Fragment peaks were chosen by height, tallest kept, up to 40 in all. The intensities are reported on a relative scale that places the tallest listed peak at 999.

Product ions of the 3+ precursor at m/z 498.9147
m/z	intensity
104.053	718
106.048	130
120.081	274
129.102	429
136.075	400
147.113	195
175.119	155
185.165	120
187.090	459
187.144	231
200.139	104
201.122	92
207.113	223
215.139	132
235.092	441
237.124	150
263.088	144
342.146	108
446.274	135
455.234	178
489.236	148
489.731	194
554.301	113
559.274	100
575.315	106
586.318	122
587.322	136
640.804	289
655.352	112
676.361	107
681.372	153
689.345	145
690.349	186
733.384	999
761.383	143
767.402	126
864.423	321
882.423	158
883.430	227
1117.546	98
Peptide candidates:
1. LTYSFNNTVNGHK (confident, 99%)
Molecular formula: C66H99N19O21
Calculated mass: 1493.7263 Da
Intensity explained: 32%
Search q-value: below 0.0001
Stretches of unproven order: L1-T2, S4-F5, N10-H12
Identified fragments: 147.113 (y1); 455.234 (y4); 554.301 (y5); 655.352 (y6); 883.430 (y8); 1117.546 (y10); 559.274 (y10 2+); 640.804 (y11 2+); 215.139 (b2); 129.102 (y1-H2O); 187.144 (a2); 120.081 (immonium F); 136.075 (immonium Y)

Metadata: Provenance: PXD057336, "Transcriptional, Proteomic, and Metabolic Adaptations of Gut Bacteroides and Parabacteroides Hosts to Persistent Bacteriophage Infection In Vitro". Digestion of the proteins employed trypsin. Measured on Orbitrap Exploris 480 (HCD).